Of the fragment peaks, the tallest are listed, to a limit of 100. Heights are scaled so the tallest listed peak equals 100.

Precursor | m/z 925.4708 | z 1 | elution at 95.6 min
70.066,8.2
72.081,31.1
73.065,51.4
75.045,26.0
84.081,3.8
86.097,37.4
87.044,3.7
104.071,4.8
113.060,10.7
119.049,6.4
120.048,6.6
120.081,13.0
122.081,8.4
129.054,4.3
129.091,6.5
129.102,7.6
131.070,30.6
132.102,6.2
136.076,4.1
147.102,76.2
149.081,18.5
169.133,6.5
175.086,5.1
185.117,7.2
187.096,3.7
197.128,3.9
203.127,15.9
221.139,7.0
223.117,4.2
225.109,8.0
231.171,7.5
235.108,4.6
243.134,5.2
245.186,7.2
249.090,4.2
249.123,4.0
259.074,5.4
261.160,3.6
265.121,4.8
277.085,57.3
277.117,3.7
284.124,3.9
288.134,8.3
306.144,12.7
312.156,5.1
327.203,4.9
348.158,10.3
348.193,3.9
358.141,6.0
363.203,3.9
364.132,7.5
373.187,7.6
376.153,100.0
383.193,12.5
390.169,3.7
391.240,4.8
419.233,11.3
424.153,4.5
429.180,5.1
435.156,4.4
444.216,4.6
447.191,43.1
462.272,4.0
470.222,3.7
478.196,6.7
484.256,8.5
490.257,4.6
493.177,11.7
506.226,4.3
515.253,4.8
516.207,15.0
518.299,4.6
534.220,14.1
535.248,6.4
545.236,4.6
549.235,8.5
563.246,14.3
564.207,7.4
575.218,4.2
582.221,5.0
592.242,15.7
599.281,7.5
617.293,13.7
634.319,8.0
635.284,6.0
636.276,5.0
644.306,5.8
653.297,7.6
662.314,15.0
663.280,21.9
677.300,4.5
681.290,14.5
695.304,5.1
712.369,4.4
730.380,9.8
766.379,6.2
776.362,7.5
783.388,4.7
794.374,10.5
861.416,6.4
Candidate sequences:
1. M(ox)EVASFLL, near certain
PTMs: oxidation on M1 | Calculated mass: 924.4627 Da | Matched intensity: 44%
Assigned peaks: 72.081 = imm V, 86.097 = imm L/I, 120.048 = a1, 120.081 = imm F, 132.102 = y1, 245.186 = y2, 249.090 = a2, 277.085 = b2, 288.134 = int. ASF-H2O, 306.144 = int. ASF, 312.156 = b3-CH4SO, 348.158 = a3, 348.193 = int. SFL, 376.153 = b3, 383.193 = b4-CH4SO, 429.180 = b4-H2O, 447.191 = b4, 470.222 = b5-CH4SO, 506.226 = a5, 516.207 = b5-H2O, 534.220 = b5, 617.293 = b6-CH4SO, 653.297 = a6, 663.280 = b6-H2O, 681.290 = b6, 730.380 = b7-CH4SO, 766.379 = a7, 776.362 = b7-H2O, 794.374 = b7

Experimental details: Organism: Homo sapiens. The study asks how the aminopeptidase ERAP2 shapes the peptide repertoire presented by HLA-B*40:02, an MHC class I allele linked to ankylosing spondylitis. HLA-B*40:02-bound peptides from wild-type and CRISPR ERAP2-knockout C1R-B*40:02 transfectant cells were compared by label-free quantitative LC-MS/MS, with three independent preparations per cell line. Sample details: strain: HMy2.C1R transfected with HLA-B*40:02; material: B lymphoblastoid cells; extract: HLA class I-bound peptides (W6/32 immunoaffinity, acid elution). Sample preparation did not include digestion with a protease. Peptides were fragmented with HCD and the spectra were recorded on Q Exactive.